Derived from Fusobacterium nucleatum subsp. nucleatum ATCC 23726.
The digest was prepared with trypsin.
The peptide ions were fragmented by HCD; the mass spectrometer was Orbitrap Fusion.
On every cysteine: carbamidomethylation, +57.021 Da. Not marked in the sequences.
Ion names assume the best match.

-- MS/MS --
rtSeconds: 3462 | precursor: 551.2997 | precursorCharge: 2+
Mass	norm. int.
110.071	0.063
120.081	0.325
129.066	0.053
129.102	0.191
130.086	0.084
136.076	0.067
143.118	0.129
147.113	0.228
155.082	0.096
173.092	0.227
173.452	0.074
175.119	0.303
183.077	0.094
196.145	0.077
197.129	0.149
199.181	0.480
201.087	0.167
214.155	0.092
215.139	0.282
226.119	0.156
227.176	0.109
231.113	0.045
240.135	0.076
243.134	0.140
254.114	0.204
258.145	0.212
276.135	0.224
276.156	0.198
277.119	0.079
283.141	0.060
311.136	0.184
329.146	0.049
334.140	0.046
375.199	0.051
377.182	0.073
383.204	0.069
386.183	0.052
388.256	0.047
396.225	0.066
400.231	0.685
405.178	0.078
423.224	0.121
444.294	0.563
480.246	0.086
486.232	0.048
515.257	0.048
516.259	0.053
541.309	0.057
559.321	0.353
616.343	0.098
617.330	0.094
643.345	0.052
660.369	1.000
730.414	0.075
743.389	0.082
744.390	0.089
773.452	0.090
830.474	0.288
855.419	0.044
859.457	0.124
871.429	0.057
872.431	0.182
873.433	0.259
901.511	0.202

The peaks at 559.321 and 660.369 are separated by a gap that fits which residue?
A difference of 101.048 is observed; it matches threonine (T), residue mass 101.048.

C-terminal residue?
That is arginine (R).

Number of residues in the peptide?
Residue count: 11.

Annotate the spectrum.
a2 (173.092), y1 (175.119), b2-H2O (183.077), b2 (201.087), b3-H2O (254.114), b4-H2O (311.136), b4 (329.146), y4 (444.294), y5-H2O (541.309), y5 (559.321), y6-NH3 (643.345), y6 (660.369), y7 (773.452), y8 (830.474), y9 (901.511)

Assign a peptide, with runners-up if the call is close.
EAAGITDGLVR (almost certain, 99%)

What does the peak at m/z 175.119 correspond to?
You are looking at y1 at m/z 175.119, which corresponds to the last residue (R), charge 1+.